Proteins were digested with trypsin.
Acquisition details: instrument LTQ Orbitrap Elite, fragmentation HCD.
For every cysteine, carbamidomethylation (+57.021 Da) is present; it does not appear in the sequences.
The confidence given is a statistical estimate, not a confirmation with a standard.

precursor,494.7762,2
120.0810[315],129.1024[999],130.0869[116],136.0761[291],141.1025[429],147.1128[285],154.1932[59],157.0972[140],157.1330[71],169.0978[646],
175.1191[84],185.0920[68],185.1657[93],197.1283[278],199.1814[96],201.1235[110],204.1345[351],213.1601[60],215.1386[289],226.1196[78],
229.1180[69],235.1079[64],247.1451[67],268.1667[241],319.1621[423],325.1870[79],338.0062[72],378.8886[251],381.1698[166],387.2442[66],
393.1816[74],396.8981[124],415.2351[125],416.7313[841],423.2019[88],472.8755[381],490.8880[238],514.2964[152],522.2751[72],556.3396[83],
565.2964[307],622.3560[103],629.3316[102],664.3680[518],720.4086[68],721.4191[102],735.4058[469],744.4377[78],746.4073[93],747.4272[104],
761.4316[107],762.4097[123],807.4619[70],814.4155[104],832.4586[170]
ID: GVPAVFVN(deam)GK
Confidence: 99%
Mods: deamidation on N8
Elemental formula: C46H73N11O13
Monoisotopic mass: 987.5389 Da
Precursor mass error: -1.1 ppm
Explained intensity: 62%
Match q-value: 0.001
Precursor neutral mass: 987.538 Da
Stretches of unproven order: G1-V2, F6-V7
Ions assigned:
  147.1128 y1
  204.1345 y2
  319.1621 y3
  565.2964 y5
  664.3680 y6
  735.4058 y7
  832.4586 y8
  416.7313 y8^2
  157.0972 b2
  325.1870 b4
  130.0869 y1-NH3
  129.1024 a2
  141.1025 internal-PA-CO
  169.0978 internal-PA
  197.1283 internal-VP
  247.1451 internal-VF
  268.1667 internal-VPA
  415.2351 internal-PAVF
  629.3316 internal-PAVFVN(deam)
  120.0810 imm F